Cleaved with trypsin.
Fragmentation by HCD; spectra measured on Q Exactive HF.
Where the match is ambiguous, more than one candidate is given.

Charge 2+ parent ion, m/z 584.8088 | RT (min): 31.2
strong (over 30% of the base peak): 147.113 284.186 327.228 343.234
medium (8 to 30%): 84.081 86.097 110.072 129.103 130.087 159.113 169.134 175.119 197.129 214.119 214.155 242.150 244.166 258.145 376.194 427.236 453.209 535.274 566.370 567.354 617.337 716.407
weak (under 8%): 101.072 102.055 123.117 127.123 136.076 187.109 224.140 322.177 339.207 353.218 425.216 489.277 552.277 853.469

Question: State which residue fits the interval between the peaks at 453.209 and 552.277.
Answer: Taking the difference yields 99.068, in agreement with valine (V), residue mass 99.068.

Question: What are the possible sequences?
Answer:
#1 VSEHVQLGGSR	firm, 99%

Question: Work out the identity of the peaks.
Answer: {"y1": 175.119, "y4": 376.194, "y5": 489.277, "y6": 617.337, "y7": 716.407, "y8": 853.469, "y8²⁺": 427.236, "y10²⁺": 535.274, "b2": 187.109, "b4": 453.209, "b5": 552.277, "a2": 159.113, "a4": 425.216, "imm L/I": 86.097, "imm Q": 101.072, "imm E": 102.055, "imm H": 110.072}

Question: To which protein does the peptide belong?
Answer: ZM domain-containing protein (hpo-34, Q6A2D2, Caenorhabditis elegans), residues 1212 to 1222.